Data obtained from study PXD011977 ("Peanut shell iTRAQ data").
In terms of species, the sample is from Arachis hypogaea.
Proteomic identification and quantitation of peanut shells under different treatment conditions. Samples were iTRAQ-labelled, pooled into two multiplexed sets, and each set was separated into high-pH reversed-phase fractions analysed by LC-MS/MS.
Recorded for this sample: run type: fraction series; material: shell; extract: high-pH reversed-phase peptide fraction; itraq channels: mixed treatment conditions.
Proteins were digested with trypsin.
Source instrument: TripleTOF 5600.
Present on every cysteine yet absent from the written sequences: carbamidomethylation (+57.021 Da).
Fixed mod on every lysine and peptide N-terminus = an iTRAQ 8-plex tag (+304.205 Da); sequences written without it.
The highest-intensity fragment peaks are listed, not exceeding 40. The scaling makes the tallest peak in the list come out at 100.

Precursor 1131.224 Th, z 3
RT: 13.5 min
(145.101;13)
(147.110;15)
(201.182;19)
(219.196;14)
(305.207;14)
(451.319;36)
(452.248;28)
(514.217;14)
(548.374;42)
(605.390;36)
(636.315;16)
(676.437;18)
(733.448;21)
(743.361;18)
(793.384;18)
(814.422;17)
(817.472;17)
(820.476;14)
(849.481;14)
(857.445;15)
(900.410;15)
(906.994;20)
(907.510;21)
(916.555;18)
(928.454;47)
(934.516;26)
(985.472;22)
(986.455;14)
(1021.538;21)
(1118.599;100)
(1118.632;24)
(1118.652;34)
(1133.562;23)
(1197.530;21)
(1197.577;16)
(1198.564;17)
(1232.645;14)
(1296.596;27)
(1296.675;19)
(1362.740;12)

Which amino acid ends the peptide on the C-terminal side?
K, lysine.

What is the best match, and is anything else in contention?
M(ox)YQGGAGPDVGGAGAAEDDYAPSGGSGAGPK
Confidence in the match: confident, 99%
Other contenders: none close

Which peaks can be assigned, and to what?
| m/z | ion |
|---|---|
| 451.319 | y1 |
| 452.248 | b1 |
| 548.374 | y2 |
| 605.390 | y3 |
| 676.437 | y4 |
| 733.448 | y5 |
| 743.361 | b3 |
| 820.476 | y6 |
| 928.454 | b6 |
| 934.516 | y8 |
| 985.472 | b7 |
| 1021.538 | y9 |
| 1118.599 | y10 |
| 1197.530 | b9 |
| 1296.596 | b10 |

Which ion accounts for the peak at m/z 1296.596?
m/z 1296.596 corresponds to b10, i.e. the first 10 residues (MYQGGAGPDV), charge 1+.

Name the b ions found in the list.
b1, b3, b6, b7, b9 and b10.

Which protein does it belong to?
Heat shock cognate 70 kDa protein (Ahy_B06g081994, A0A444YMG7), residues 569 to 599.

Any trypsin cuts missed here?
No.